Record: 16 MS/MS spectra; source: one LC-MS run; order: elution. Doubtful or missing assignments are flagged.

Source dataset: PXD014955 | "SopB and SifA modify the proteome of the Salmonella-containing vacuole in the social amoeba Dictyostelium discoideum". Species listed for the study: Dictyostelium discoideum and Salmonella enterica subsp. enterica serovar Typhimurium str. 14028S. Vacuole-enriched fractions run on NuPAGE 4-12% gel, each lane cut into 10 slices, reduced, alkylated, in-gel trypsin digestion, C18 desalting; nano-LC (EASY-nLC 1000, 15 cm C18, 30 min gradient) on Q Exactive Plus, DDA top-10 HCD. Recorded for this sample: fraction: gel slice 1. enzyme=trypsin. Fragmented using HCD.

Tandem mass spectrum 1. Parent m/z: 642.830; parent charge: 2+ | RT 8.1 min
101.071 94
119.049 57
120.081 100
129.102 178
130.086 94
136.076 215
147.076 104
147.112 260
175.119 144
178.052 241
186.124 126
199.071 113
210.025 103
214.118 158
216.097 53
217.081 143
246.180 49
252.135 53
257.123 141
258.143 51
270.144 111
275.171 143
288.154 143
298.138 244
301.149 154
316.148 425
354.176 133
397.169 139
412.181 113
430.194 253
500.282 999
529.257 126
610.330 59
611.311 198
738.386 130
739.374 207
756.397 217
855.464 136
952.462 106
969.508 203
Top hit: [+27.9949]-STVNVQQPQQK (confidence 85%)
Intensity explained: 73%
Cleavages seen: 7 of 10
Organism: Dictyostelium discoideum
Stretches of unproven order: S1-T2, P8-Q9
Annotation: 101.071 imm(Q), 129.102 y(1)-H2O, 130.086 y(1)-NH3, 147.112 y(1), 186.124 int(VN-CO), 199.071 b(2)-H2O, 214.118 int(VN), 217.081 b(2), 257.123 int(QQ), 258.143 y(2)-NH3, 275.171 y(2), 288.154 a(3), 298.138 b(3)-H2O, 316.148 b(3), 354.176 int(QQP), 412.181 b(4)-H2O, 430.194 b(4), 500.282 y(4), 529.257 b(5), 611.311 y(5)-NH3, 739.374 y(6)-NH3, 756.397 y(6), 855.464 y(7), 969.508 y(8)

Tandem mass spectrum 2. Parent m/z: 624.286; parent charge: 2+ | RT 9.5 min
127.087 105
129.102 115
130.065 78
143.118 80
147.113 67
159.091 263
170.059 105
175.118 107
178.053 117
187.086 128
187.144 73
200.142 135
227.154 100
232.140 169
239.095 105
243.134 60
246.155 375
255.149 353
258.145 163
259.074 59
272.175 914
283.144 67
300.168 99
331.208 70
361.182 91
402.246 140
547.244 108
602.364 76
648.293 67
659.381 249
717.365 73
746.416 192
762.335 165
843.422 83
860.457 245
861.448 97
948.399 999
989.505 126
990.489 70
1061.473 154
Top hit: WIGQ[+0.9840]NTADDAR (confidence 95%)
Intensity explained: 47%
Cleavages seen: 7 of 10
Organism: Dictyostelium discoideum
Stretches of unproven order: W1-I2, G3-Q4, A7-D8
Annotation: 159.091 imm(W), 175.118 y(1), 246.155 y(2), 272.175 a(2), 300.168 b(2), 361.182 y(3), 547.244 y(5), 648.293 y(6), 762.335 y(7), 948.399 y(9)

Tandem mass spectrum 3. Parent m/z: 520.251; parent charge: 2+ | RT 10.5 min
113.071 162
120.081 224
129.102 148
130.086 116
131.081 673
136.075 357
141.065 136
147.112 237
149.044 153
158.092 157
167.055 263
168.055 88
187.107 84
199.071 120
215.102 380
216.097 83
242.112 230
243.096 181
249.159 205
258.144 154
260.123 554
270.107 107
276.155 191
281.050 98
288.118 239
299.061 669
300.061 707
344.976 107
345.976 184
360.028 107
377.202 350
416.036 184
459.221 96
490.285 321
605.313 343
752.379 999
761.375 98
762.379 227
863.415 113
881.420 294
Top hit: [+57.0215]-TEFDLTEK (confidence 85%)
Intensity explained: 50%
Cleavages seen: 7 of 7
Organism: Dictyostelium discoideum
Stretches of unproven order: none
Annotation: 120.081 imm(F), 129.102 y(1)-H2O, 130.086 y(1)-NH3, 131.081 a(1), 147.112 y(1), 258.144 y(2)-H2O, 260.123 a(2), 270.107 b(2)-H2O, 276.155 y(2), 288.118 b(2), 377.202 y(3), 490.285 y(4), 605.313 y(5), 752.379 y(6), 863.415 y(7)-H2O, 881.420 y(7)

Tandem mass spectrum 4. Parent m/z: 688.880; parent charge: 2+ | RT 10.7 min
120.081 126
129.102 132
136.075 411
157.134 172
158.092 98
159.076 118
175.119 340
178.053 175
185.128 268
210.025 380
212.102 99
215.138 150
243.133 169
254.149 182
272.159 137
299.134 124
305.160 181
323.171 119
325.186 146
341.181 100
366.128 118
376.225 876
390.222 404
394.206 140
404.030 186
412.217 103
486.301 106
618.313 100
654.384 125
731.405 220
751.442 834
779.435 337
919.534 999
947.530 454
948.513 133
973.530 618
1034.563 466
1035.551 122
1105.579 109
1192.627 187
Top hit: LASAS[+27.9949]PAPPAPITR (confidence 65%)
Annotation: 157.134 a(2), 158.092 y(1)-NH3, 159.076 int(AS), 175.119 y(1), 185.128 b(2), 215.138 int(IT), 254.149 b(3)-H2O, 272.159 b(3), 325.186 b(4)-H2O, 376.225 y(7)++, 486.301 y(4), 654.384 y(6), 751.442 y(7), 919.534 y(9), 1034.563 y(10), 1192.627 y(12)

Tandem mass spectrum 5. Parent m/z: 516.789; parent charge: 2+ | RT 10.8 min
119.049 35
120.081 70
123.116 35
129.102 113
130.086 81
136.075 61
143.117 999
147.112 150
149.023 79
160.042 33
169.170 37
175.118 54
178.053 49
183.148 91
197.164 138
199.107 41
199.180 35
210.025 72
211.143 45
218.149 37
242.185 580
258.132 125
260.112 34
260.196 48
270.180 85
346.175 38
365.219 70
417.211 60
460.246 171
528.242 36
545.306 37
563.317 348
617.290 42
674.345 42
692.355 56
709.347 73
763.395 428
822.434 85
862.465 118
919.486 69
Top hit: [+57.0215]-LVAEPTFAK (confidence 60%)
Annotation: 120.081 imm(F), 129.102 y(1)-H2O, 130.086 y(1)-NH3, 143.117 a(1), 147.112 y(1), 199.107 int(PT), 218.149 y(2), 242.185 a(2), 270.180 b(2), 346.175 int(PTF), 365.219 y(3), 417.211 int(PTFA), 545.306 y(5)-H2O, 563.317 y(5), 674.345 y(6)-H2O, 692.355 y(6), 763.395 y(7), 862.465 y(8)

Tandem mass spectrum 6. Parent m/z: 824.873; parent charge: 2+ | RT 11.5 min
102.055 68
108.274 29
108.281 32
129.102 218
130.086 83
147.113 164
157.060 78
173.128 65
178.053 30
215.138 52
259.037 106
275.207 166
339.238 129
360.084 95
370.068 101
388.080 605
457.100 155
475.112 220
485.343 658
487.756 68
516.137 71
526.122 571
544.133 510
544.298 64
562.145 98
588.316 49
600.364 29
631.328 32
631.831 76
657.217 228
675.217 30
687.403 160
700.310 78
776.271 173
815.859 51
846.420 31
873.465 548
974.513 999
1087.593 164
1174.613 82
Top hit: C[+39.9949]DESSITGESDPIKK (confidence 75%)
Annotation: 102.055 imm(E), 129.102 y(1)-H2O, 130.086 y(1)-NH3, 147.113 y(1), 215.138 int(IT), 259.037 b(2), 275.207 y(2), 339.238 int(PIK), 360.084 a(3), 370.068 b(3)-H2O, 388.080 b(3), 457.100 b(4)-H2O, 475.112 b(4), 485.343 y(4), 487.756 y(9)++, 544.133 b(5)-H2O, 544.298 y(10)++, 562.145 b(5), 600.364 y(5), 631.328 y(12)++, 657.217 b(6)-H2O, 675.217 b(6), 687.403 y(6), 776.271 b(7), 815.859 prec-H2O++, 873.465 y(8), 974.513 y(9), 1087.593 y(10), 1174.613 y(11)

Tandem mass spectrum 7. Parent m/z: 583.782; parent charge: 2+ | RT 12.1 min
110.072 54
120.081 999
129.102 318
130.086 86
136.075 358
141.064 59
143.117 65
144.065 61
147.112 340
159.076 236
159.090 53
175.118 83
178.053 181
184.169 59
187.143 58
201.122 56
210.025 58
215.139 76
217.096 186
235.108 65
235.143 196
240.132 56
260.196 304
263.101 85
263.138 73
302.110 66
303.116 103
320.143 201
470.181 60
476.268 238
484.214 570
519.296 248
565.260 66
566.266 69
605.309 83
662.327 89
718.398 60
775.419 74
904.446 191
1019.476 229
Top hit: FDE[+57.0215]LESELK (confidence 50%); or FDELE[+57.0215]SELK (confidence 20%)
The site of the modification is ambiguous.
Annotation under the best match: 120.081 imm(F), 129.102 y(1)-H2O, 130.086 y(1)-NH3, 147.112 y(1), 235.108 a(2), 260.196 y(2), 263.101 b(2), 476.268 y(4), 605.309 y(5), 718.398 y(6), 904.446 y(7), 1019.476 y(8)

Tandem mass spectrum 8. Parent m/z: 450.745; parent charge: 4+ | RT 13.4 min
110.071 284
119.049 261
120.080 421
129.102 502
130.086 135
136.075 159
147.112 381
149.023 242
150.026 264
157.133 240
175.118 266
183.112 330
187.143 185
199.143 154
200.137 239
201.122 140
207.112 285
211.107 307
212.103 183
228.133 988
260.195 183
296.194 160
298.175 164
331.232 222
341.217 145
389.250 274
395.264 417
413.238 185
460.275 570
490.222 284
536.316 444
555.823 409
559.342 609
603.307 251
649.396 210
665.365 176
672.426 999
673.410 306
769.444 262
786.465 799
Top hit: M[+15.9949]DAINKPNIHLFITR selected as M+1 (confidence 50%); or M[+15.9949]DAIN[+0.9840]KPNIHLFITR (confidence 40%)
The extra dalton could be deamidation or an isotope peak.
Organism: Dictyostelium discoideum
Annotation under the best match: 110.071 imm(H), 120.080 imm(F), 175.118 y(1), 389.250 y(3), 536.316 y(4), 555.823 y(9)++, 649.396 y(5), 786.465 y(6)

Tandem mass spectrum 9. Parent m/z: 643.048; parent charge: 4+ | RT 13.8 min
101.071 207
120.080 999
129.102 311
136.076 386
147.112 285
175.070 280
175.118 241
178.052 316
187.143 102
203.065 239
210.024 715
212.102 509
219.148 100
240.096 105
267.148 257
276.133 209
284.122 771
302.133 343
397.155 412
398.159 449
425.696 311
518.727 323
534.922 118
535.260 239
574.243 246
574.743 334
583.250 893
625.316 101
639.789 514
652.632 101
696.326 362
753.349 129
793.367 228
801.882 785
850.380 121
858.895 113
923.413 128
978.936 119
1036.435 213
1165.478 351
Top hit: DSVFFQENPNLIEGEGHEH[+57.0215]SAR (confidence 25%); or DSVFFQENPNLIEGEGH[+57.0215]EHSAR (confidence 25%); or DSVFFQENPNLIEGEGHE[+57.0215]HSAR (confidence 20%)
The site of the modification is ambiguous.
Annotation under the best match: 101.071 imm(Q), 120.080 imm(F), 175.070 a(2), 175.118 y(1), 203.065 b(2), 212.102 int(NP), 276.133 int(FQ), 284.122 b(3)-H2O, 302.133 b(3), 425.696 y(7)++, 518.727 y(9)++, 534.922 y(14)+++, 574.243 y(10)-H2O++, 574.743 y(10)-NH3++, 583.250 y(10)++, 639.789 y(11)++, 696.326 y(12)++, 753.349 y(13)++, 793.367 y(6), 801.882 y(14)++, 850.380 y(7), 858.895 y(15)++, 923.413 y(16)++, 978.936 y(17)-NH3++, 1036.435 y(9), 1165.478 y(10)

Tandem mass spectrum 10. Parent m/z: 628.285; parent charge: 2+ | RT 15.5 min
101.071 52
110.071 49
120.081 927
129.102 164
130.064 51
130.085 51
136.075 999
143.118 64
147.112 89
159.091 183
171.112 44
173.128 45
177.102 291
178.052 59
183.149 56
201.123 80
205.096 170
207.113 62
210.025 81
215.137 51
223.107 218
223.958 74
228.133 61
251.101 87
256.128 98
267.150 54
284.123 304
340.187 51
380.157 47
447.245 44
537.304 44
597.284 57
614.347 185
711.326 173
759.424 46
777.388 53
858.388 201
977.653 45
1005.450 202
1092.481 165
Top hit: YSFFNSSFQ[+0.9840]K (confidence 90%)
Intensity explained: 58%
Cleavages seen: 6 of 9
Organism: Dictyostelium discoideum
Stretches of unproven order: S6-Q9
Annotation: 120.081 imm(F), 129.102 y(1)-H2O, 130.085 y(1)-NH3, 136.075 imm(Y), 147.112 y(1), 223.107 a(2), 251.101 b(2), 380.157 b(3)-H2O, 597.284 y(5), 711.326 y(6), 858.388 y(7), 1005.450 y(8), 1092.481 y(9)

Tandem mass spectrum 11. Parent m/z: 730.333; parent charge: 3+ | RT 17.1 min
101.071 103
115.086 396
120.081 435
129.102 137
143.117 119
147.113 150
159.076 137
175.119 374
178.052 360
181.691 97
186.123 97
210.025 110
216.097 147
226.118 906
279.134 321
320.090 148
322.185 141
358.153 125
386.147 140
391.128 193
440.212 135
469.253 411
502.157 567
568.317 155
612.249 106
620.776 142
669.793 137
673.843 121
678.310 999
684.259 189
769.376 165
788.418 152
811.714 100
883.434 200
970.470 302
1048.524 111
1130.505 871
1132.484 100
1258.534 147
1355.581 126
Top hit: EAGM[+15.9949]DLSIPQC[+57.0215]SNNSVFFR selected as M+1 (confidence 90%)
Intensity explained: 66%
Cleavages seen: 8 of 18
Organism: Dictyostelium discoideum
Stretches of unproven order: E1-I8, P9-Q10, N13-S15
Annotation: 101.071 imm(Q), 120.081 imm(F), 175.119 y(1), 226.118 int(PQ), 320.090 int(GM[+15.9949]D), 322.185 y(2), 386.147 int(PQC[+57.0215]), 391.128 int(AGM[+15.9949]D), 469.253 y(3), 502.157 b(5)-H2O, 568.317 y(4), 620.776 y(10)-H2O++, 669.793 y(11)-NH3++, 678.310 y(11)++, 769.376 y(13)-H2O++, 883.434 y(7), 970.470 y(8), 1130.505 y(9), 1355.581 b(13)-CH4SO

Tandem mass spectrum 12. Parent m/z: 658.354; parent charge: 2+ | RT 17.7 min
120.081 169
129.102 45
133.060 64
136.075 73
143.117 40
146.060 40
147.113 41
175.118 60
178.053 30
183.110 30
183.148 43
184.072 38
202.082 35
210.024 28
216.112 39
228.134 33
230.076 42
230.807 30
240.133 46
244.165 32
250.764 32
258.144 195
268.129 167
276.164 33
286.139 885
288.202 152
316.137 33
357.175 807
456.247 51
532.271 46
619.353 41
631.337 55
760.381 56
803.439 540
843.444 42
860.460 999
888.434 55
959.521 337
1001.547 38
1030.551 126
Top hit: [+27.9949]-GSIAVGPSPFVTR (confidence 70%); or GS[+27.9949]IAVGPSPFVTR (confidence 10%)
The site of the modification is ambiguous.
Organism: Dictyostelium discoideum
Annotation under the best match: 120.081 imm(F), 175.118 y(1), 228.134 int(AVG), 258.144 a(3), 268.129 b(3)-H2O, 276.164 y(2), 286.139 b(3), 357.175 b(4), 456.247 b(5), 619.353 y(5), 803.439 y(7), 860.460 y(8), 959.521 y(9)

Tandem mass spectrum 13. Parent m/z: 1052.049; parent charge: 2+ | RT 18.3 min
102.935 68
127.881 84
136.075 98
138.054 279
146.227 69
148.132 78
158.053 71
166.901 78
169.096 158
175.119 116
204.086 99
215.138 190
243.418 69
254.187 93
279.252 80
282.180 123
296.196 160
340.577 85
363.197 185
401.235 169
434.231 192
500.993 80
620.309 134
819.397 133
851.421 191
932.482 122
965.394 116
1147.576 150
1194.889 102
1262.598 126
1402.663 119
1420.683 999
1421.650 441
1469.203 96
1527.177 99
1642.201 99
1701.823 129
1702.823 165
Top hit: LTVSPAIGTDSQLAQWASTR selected as M+1 (confidence 99%)
Intensity explained: 61%
Cleavages seen: 11 of 19
Organism: Dictyostelium discoideum
Stretches of unproven order: L1-T2, V3-S4, P5-I7, G8-T9, S11-Q12, A14-Q15, S18-T19
Annotation: 169.096 int(PA), 175.119 y(1), 215.138 b(2), 282.180 int(PAI), 296.196 b(3)-H2O, 363.197 y(3), 401.235 b(4), 434.231 y(4), 620.309 y(5), 819.397 y(7), 851.421 y(16)++, 932.482 y(8), 1147.576 y(10), 1262.598 y(11), 1402.663 y(13)-H2O, 1420.683 y(13), 1701.823 y(16), 1702.823 y(16) isotope

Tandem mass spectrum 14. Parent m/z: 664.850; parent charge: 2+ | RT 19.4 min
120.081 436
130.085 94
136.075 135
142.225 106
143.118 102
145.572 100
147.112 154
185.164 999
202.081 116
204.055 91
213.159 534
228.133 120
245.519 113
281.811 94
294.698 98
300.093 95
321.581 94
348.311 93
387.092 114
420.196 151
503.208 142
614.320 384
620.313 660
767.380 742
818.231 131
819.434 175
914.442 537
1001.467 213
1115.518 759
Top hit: VLNSFFSLMNR selected as M+1 (confidence 99%)
Intensity explained: 69%
Cleavages seen: 6 of 10
Organism: Dictyostelium discoideum
Stretches of unproven order: V1-L2, S7-L8, M9-R11
Annotation: 120.081 imm(F), 185.164 a(2), 202.081 int(NS), 213.159 b(2), 228.133 int(LN), 420.196 y(3), 620.313 y(5), 767.380 y(6), 914.442 y(7), 1001.467 y(8), 1115.518 y(9)

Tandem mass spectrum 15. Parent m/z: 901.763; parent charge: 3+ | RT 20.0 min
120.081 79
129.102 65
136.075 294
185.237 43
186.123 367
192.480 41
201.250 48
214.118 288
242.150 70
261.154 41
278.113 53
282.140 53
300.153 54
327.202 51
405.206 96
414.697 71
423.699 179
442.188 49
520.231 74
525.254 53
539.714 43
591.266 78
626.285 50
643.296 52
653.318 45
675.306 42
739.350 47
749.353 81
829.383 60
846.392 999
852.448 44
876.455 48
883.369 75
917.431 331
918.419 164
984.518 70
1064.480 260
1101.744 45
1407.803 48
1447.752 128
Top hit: NVLDNSIISYYNNQFAPGTADGSNK selected as M+1 (confidence 90%)
Intensity explained: 78%
Cleavages seen: 11 of 24
Organism: Dictyostelium discoideum
Stretches of unproven order: N1-V2, D4-S6, I7-Q14, G18-T19, G22-S23, N24-K25
Annotation: 120.081 imm(F), 129.102 y(1)-H2O, 136.075 imm(Y), 186.123 a(2), 214.118 b(2), 261.154 y(2), 278.113 int(YN), 327.202 b(3), 405.206 y(4), 414.697 y(9)-H2O++, 423.699 y(9)++, 442.188 int(PGTAD), 520.231 y(5), 591.266 y(6), 626.285 b(6)-NH3, 643.296 b(6), 675.306 y(7)-NH3, 739.350 b(7)-NH3, 749.353 y(8), 829.383 y(9)-NH3, 846.392 y(9), 852.448 b(8)-NH3, 917.431 y(10), 1064.480 y(11)

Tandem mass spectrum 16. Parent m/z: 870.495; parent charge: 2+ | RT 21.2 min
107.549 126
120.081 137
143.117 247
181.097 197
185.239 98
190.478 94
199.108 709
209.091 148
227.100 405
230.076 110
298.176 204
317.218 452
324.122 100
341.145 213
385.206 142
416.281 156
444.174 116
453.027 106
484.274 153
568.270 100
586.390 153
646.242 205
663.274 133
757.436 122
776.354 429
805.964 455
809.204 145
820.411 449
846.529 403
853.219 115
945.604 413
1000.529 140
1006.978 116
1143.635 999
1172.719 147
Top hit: EPPENNLVFIGIVGIK selected as M+1 (confidence 90%)
Intensity explained: 45%
Cleavages seen: 7 of 15
Organism: Dictyostelium discoideum
Stretches of unproven order: E1-P2, P3-N5, N6-L7, F9-I10, G11-I12, G14-K16
Annotation: 120.081 imm(F), 199.108 a(2), 209.091 b(2)-H2O, 227.100 b(2), 317.218 y(3), 416.281 y(4), 568.270 int(PENNL), 586.390 y(6), 663.274 b(6)-H2O, 776.354 b(7)-H2O, 846.529 y(8), 945.604 y(9), 1172.719 y(11)